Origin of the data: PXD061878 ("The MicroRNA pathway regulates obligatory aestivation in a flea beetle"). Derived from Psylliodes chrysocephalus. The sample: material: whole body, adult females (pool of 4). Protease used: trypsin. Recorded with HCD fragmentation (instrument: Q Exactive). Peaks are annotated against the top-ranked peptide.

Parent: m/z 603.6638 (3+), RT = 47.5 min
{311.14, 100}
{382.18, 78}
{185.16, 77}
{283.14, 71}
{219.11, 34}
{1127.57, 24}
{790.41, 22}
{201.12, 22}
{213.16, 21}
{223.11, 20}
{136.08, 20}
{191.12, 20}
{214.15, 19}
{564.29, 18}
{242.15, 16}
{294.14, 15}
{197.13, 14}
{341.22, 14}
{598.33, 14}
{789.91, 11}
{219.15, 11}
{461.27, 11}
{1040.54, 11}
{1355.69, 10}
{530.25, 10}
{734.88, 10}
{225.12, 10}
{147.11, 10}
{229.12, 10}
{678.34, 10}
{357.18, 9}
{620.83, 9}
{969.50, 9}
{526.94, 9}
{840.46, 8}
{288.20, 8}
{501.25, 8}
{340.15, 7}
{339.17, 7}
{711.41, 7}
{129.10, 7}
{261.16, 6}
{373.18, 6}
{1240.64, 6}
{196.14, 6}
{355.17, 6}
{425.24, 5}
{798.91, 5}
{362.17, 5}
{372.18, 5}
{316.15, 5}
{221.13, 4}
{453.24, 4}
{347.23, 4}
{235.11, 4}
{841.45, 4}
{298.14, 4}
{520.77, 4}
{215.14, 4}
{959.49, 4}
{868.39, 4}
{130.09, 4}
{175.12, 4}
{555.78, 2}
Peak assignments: y1 +K (147.11), y3 +SI (347.23), y4 +N (461.27), y5 +H (598.33), y6 +L (711.41), y7 +E (840.46), y8 +E (969.50), y9 +A (1040.54), y9++ (520.77), y10 +S (1127.57), y10++ (564.29), y11 +I (1240.64), y11++ (620.83), y12 +D (1355.69), y12++ (678.34), y13++ +I (734.88), y14++ +Q (798.91), b2 +VI (213.16), b3 +Q (341.22), y1-H2O (129.10), y1-NH3 (130.09), y10-NH3++ (555.78), y14-H2O++ (789.91), a2 (185.16), int(DIS-H2O) (298.14), int(DIS) (316.15), int(QID) (357.18), int(EEL) (372.18)
Candidates, best first:
1) VIQIDISAEELHNSIK (prob. 99%)
Elemental formula: C79H133N21O27
Precursor mass error: +0.9 ppm
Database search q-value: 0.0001
From protein: 2-hydroxyacyl-CoA lyase (PSYICH_LOCUS10580, A0A9P0D4C9)
Location: 291-306
Protein's organism: Psylliodes chrysocephalus
Measured neutral mass: 1807.970 Da
Residues the ladder does not order: V1-I2, S14-I15